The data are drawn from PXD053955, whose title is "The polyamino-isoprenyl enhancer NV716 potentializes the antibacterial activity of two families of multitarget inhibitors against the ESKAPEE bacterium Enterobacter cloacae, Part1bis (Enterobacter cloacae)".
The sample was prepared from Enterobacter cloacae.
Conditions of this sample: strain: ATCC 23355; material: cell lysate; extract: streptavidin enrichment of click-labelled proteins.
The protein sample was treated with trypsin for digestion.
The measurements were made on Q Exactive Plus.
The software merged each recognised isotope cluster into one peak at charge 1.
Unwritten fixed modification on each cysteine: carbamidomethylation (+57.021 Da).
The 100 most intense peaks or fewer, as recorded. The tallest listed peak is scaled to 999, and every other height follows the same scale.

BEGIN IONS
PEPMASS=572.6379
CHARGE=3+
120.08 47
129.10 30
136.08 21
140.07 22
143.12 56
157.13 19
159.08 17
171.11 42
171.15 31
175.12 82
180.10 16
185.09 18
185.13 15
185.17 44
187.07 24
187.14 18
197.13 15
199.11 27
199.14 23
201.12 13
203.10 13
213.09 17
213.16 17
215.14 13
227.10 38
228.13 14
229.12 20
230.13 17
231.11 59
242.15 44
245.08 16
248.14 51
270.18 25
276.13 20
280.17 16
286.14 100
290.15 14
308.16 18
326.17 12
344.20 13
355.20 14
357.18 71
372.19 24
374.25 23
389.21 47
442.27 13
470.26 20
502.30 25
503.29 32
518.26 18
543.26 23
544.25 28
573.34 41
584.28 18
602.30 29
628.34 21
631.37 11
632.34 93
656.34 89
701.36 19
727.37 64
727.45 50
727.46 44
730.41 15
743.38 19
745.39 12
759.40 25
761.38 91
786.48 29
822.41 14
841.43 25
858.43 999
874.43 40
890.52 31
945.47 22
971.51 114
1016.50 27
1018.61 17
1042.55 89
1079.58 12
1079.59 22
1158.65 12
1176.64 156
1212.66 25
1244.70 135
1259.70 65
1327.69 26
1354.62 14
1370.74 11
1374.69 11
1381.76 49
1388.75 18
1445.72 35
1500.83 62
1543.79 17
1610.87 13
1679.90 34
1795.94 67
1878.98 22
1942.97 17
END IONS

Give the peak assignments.
- 175.12: y1
- 374.25: y3
- 503.29: y4
- 632.34: y5
- 761.38: y6
- 858.43: y7
- 971.51: y8
- 1042.55: y9
- 1212.66: y11
- 1327.69: y12
- 276.13: b2
- 745.39: b7
- 308.16: y5-NH3++
- 743.38: y6-H2O
- 372.19: b3-NH3
- 543.26: b5-H2O
- 544.25: b5-NH3
- 656.34: b6-H2O
- 727.37: b7-H2O
- 248.14: a2
- 143.12: GL-CO internal
- 157.13: LA-CO internal
- 171.11: GL internal
- 185.13: LA internal
- 199.11: PE-CO internal
- 201.12: ID-CO internal
- 227.10: PE internal
- 229.12: ID internal
- 242.15: GLA internal
- 286.14: IDG internal
- 357.18: DGLA internal
- 120.08: immonium F

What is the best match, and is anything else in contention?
{"QFIDGLALPEEEKAR": "99%"}

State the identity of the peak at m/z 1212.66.
mz=1212.66; ion=y11; description=the last 11 residues (GLALPEEEKAR), charge 1+

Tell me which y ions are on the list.
y1, y3, y4, y5, y6, y7, y8, y9, y11 and y12.